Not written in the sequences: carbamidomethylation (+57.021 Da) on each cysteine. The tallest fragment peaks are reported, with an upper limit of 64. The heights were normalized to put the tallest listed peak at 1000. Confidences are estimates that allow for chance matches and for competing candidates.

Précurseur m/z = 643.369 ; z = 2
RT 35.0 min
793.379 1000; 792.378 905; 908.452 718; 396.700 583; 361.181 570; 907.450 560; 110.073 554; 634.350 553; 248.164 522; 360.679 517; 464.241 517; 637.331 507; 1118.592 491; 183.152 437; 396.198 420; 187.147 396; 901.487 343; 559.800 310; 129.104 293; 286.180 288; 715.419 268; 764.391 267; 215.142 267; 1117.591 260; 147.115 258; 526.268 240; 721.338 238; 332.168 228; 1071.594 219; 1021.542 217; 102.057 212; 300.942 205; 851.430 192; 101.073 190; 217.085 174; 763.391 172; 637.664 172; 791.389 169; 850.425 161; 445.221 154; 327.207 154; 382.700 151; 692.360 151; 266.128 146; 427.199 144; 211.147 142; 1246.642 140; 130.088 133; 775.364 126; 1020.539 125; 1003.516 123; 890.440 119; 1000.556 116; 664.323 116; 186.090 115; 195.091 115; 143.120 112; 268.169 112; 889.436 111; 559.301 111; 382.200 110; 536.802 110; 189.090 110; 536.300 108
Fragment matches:
715.42,y6
901.49,y8
1000.56,y9
1071.59,y10
536.30,y10^2+
215.14,b2
286.18,b3
268.17,b3-H2O
187.15,a2
102.06,imm E
536.80,y10^2+ 13C
Rank 1: TIAVGEPSDKLR [0.90]
Modified residues: none | Formula: C55H96N16O19 | Calculated monoisotopic mass: 1284.7038 Da | Matched intensity: 14% | Cleavages seen: 4 of 11

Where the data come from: The sample: material: bacterial cells; medium: meat simulation medium; time: exponential growth phase. Digest: trypsin. Measured on Q Exactive HF-X (HCD).